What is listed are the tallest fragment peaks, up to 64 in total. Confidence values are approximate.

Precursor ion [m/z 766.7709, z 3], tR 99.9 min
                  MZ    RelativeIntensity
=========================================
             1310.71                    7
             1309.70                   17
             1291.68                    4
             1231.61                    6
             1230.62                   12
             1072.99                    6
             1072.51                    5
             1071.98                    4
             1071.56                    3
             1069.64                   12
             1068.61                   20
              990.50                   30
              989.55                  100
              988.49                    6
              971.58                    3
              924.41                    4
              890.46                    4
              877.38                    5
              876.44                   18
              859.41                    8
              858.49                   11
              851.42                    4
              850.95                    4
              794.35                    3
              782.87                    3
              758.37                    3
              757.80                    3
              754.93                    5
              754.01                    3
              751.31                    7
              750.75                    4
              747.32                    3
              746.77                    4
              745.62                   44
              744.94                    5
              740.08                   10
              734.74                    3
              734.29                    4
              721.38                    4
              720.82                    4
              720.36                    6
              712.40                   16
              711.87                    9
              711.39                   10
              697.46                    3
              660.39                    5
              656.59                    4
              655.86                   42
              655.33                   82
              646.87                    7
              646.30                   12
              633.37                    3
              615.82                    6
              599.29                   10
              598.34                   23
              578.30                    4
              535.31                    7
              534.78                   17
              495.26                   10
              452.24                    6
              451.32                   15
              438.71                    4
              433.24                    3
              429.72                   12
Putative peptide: [TMTpro]-QVQSEIPGSPIFLM[Oxidation]K[TMTpro]
Confidence: 99%
Close rivals: none in contention
Precursor error: -1.8 ppm | Matched intensity: 65% | Bonds covered: 11 of 14 | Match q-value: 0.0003 | Source protein: Acetyl-CoA carboxylase 2 (ACACB, O00763) | Residues: 479-493 | Species: Homo sapiens | Measured neutral mass: 2297.291 Da | Stretches of unproven order: Q1-Q3, P7-G8
Peak annotations:
m/z 451.32: y1
m/z 598.34: y2
m/z 711.39: y3
m/z 858.49: y4
m/z 429.72: y4^2
m/z 971.58: y5
m/z 1068.61: y6
m/z 578.30: y7^2
m/z 1309.70: y9
m/z 655.33: y9^2
m/z 660.39: b3
m/z 747.32: b4
m/z 876.44: b5
m/z 989.55: b6
m/z 495.26: b6^2
m/z 1230.62: b9
m/z 615.82: b9^2
m/z 850.95: b13^2
m/z 1291.68: y9-H2O
m/z 646.30: y9-H2O^2
m/z 534.78: y6^2 or b7-H2O^2
m/z 711.87: y10^2 or b11-H2O^2
m/z 452.24: y1+i
m/z 599.29: y2+i
m/z 877.38: b5+i
m/z 990.50: b6+i
m/z 1069.64: y6+i
m/z 1231.61: b9+i

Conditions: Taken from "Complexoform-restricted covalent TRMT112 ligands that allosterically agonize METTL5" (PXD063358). In terms of species, the sample is from Homo sapiens. Chemical proteomic (activity-based protein profiling) study of bicyclopyrrolidine acrylamide stereoprobes to find proteins they engage stereoselectively in human cancer cells, leading to a TRMT112 ligand that acts only in the METTL5 complex. These runs are fractions of one TMT multiplex from protein-directed ABPP in Ramos cells pretreated with non-alkyne competitors or DMSO and then with stereomatched alkyne probes. The sample: strain: Ramos; material: cells; extract: streptavidin enrichment of probe-labelled proteins (protein-directed ABPP); method: TMT multiplex, MS3, Orbitrap; multiplexed conditions: DMSO or competitors FWG-1A, FWG-1B, FWG-2A, FWG-2B (50 µM, 3 h) followed by alkyne probes FWG-3A, FWG-3B, FWG-4A, FWG-4B (10 µM, 1 h); fraction: 09. Protein cleavage by trypsin. Ion dissociation was performed by CID. MS2 resolution: low (0.5 m/z tolerance).